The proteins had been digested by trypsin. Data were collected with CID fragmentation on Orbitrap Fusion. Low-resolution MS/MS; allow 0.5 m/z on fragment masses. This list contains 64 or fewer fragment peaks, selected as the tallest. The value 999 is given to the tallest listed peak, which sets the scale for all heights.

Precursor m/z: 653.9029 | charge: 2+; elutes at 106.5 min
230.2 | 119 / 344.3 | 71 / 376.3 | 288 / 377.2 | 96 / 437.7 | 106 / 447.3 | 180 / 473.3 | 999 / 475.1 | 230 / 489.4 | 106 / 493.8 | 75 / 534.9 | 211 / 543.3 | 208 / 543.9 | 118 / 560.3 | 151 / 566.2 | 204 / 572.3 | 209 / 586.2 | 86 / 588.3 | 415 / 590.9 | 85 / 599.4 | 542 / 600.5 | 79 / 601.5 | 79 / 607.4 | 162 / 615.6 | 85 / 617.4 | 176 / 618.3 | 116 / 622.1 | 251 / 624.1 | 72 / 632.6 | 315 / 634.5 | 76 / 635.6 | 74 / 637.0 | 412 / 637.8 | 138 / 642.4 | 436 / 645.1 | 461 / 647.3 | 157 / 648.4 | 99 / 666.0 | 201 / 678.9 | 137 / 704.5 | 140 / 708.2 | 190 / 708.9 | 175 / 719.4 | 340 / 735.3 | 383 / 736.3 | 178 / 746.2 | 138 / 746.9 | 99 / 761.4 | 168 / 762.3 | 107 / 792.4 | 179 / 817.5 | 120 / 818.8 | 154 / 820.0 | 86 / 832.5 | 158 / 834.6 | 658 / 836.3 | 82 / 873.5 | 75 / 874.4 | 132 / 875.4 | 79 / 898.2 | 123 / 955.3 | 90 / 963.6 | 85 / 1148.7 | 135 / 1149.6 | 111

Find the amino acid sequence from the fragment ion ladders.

The precursor, m/z 653.9029 with charge state 2+, has neutral mass 1305.791 Da.

y series, read from the C-terminus, beginning at water plus a proton (19.018):
y1 376.3: +357.3 = K(+229.16)
y2 473.3: +97.0 = P
y3 572.3: +99.0 = V
y4 719.4: +147.1 = F
y5 832.5: +113.1 = L/I
y6 963.6: +131.1 = M
Difference between MH+ and the last y ion: 343.2 = N with the terminal +229.16

The b ions, taken from the N-terminus, build up from a proton (1.007):
b1 344.3: +343.3 = N with the terminal +229.16
b2 475.1: +130.8 = M
b3 588.3: +113.2 = L/I
b4 735.3: +147.0 = F
b5 834.6: +99.3 = V
Gap from the last b ion to MH+ - H2O: 454.2 = maybe K(+229.16) + P; order not shown

Peptide: [+229.1629]-NMLFVPK[+229.1629] | calculated mass: 1305.788 Da. Caveat: nothing in these steps tells L from I.

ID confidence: near certain, 99%
Ion assignments: 376.3 (y1 +K[+229.1629]); 473.3 (y2 +P); 572.3 (y3 +V); 719.4 (y4 +F); 832.5 (y5 +L); 963.6 (y6 +M); 344.3 (b1 +[+229.1629]-N); 475.1 (b2 +M); 588.3 (b3 +L); 735.3 (b4 +F); 834.6 (b5 +V); 447.3 (a2); 560.3 (a3); 645.1 (precursor-H2O++); 377.2 (y1 13C); 736.3 (b4 13C)